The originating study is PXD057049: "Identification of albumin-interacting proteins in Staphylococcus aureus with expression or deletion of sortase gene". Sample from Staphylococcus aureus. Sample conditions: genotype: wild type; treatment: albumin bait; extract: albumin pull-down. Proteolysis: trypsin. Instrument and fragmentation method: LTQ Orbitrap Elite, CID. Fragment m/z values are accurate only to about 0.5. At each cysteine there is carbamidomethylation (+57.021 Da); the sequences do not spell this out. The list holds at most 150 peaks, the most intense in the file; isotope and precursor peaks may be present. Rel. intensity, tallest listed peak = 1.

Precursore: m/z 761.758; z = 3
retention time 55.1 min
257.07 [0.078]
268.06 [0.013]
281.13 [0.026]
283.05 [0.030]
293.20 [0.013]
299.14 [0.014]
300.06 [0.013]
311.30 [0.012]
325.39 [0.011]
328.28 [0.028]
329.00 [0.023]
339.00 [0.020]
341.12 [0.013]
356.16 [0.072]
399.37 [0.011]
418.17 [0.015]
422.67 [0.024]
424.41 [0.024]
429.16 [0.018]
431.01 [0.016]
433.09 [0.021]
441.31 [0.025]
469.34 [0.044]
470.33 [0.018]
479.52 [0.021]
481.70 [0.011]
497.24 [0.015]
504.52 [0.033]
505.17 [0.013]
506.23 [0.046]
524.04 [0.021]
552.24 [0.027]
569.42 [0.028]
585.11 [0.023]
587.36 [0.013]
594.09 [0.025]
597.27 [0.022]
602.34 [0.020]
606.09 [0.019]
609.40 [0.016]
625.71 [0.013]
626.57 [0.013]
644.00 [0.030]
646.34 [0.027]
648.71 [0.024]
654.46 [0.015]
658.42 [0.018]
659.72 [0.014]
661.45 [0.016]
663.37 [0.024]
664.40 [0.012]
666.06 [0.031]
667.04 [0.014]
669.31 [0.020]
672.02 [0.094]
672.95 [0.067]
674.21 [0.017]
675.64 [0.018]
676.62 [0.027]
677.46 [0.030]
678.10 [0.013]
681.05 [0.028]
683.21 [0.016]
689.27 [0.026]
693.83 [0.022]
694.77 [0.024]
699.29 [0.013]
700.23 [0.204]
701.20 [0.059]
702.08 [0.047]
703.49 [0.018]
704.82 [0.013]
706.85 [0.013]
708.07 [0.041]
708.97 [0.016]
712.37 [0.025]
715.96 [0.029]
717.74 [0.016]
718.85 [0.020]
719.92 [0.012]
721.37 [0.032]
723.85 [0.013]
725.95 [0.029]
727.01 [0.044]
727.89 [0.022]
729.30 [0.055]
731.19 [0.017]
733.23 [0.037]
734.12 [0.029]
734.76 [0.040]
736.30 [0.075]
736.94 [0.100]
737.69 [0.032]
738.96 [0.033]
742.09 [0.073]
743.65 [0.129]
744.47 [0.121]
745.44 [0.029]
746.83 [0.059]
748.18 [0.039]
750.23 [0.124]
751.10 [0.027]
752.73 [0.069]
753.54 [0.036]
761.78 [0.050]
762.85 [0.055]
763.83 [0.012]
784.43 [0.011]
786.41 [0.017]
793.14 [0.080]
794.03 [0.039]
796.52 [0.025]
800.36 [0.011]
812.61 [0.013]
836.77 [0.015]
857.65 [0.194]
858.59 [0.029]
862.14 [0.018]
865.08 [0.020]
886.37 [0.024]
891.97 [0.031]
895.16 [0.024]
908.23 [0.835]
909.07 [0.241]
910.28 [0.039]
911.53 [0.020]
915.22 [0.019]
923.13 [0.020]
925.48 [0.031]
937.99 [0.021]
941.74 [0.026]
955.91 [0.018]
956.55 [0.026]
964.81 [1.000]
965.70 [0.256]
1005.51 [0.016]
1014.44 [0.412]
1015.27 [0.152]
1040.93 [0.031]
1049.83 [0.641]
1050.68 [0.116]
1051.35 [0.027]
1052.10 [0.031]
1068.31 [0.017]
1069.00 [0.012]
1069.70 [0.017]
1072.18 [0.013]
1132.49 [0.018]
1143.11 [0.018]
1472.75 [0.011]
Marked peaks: 257.07 is b3, 356.16 is b4, 469.34 is b5, 470.33 is b5 13C, 594.09 is y10²⁺, 672.02 is y12²⁺, 700.23 is y19³⁺, 793.14 is y14²⁺, 857.65 is y15²⁺, 908.23 is y16²⁺, 964.81 is y17²⁺, 1014.44 is y18²⁺, 1049.83 is y19²⁺
Shortlist:
1. GQAVITEIEGVVEDIKLAKDR (99%)
Molecular formula: C99H171N27O34; Backbone bonds with an ion: 8 of 20; Measured neutral mass: 2282.252 Da